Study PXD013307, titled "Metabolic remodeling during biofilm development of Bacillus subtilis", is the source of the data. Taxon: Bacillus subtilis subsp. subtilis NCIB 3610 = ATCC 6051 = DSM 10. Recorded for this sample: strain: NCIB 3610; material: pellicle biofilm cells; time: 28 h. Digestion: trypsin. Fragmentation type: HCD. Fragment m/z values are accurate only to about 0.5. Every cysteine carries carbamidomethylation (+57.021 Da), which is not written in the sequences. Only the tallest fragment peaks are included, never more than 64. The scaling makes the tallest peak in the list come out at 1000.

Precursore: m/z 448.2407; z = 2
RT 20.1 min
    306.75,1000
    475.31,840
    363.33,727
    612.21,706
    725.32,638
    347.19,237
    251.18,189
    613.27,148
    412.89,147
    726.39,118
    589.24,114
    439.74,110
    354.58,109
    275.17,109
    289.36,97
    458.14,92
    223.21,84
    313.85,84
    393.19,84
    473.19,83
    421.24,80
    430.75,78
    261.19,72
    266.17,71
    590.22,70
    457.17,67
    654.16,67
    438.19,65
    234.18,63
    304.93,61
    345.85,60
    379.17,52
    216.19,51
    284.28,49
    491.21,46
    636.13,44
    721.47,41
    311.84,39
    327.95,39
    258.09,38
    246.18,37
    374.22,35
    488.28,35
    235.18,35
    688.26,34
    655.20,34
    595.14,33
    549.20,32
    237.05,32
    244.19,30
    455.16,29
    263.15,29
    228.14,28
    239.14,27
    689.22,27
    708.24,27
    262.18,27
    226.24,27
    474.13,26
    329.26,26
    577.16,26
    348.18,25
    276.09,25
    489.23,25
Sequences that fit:
  AVLHQGDR, 0.99
Modifications: none
Elemental formula: C37H62N14O12
Calculated mass: 894.4672 Da
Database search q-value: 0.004
Protein match: Alkanesulfonate monooxygenase (ssuD, P40402)
Protein's organism: Bacillus subtilis
Precursor neutral mass: 894.467 Da
Residues whose order the peaks leave open: G6-R8
Ion assignments: y3 = 347.19; y4 = 475.31; y5 = 612.21; y5(2+) = 306.75; y6 = 725.32; y6(2+) = 363.33; y7(2+) = 412.89; b3 = 284.28; b4 = 421.24; b5 = 549.20; b5(2+) = 275.17; y4-H2O = 457.17; y4-NH3 = 458.14; b3-H2O = 266.17; b6-NH3 = 589.24; y5 M+1 = 613.27; y6 M+1 = 726.39